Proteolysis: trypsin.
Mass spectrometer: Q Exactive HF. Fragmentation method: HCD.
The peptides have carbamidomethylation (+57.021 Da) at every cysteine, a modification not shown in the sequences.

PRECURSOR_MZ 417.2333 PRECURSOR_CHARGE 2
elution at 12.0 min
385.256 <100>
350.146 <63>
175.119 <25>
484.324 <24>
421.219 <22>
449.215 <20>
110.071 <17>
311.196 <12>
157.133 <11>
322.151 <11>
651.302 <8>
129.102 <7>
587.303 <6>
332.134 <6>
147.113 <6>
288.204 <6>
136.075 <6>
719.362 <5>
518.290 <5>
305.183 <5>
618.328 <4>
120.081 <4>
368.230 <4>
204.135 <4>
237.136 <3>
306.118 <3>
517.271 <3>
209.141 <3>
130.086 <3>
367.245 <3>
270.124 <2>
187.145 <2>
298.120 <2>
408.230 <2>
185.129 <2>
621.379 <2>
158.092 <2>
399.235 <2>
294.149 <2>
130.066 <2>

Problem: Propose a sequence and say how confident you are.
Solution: [Gln->pyro-Glu]-QTHVPLR (confident, 99%)

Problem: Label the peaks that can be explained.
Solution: y1 175.119; y2 288.204; y3 385.256; y4 484.324; y5 621.379; y5^2+ 311.196; b3 350.146; b4 449.215; y1-17 158.092; y3-18 367.245; y3-17 368.230; b3-18 332.134; a3 322.151; a4 421.219; precursor-18^2+ 408.230; int(HV-28) 209.141; int(HV) 237.136; immonium H 110.071